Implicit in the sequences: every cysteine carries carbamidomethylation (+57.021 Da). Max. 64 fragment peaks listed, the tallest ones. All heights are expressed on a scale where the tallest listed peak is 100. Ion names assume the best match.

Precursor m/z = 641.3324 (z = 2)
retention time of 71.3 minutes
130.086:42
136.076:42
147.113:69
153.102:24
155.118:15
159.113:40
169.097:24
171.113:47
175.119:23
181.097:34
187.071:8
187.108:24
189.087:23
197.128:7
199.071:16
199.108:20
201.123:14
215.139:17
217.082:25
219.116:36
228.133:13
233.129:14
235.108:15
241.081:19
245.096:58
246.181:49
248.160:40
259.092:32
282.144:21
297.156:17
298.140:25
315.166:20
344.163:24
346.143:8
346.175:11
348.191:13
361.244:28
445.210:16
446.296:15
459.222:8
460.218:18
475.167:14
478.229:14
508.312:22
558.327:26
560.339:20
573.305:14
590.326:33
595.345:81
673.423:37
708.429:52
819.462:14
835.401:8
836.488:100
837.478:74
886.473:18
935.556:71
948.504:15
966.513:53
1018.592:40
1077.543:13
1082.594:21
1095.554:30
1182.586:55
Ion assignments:
147.113: y1
248.160: y2
361.244: y3
508.312: y4
595.345: y5
708.429: y6
837.478: y7
966.513: y8
1095.554: y9
1182.586: y10
187.108: b2
130.086: y1-NH3
819.462: y7-H2O
948.504: y8-H2O
1077.543: y9-H2O
169.097: b2-H2O
298.140: b3-H2O
159.113: a2
348.191: int ISF
475.167: int SEEE
Possible sequences:
* VSEEEISFLTK	very high, 99%
Molecular formula: C57H92N12O21
Error: +0.2 ppm
Matched intensity: 40%
Source protein: fructokinase (KK1_005655, A0A151U157)
Residues: 251-261
Protein's organism: Cajanus cajan

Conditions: The sample under study is from Cajanus cajan. Sample conditions: material: leaf. Protein cleavage by trypsin. Instrument: Q Exactive HF.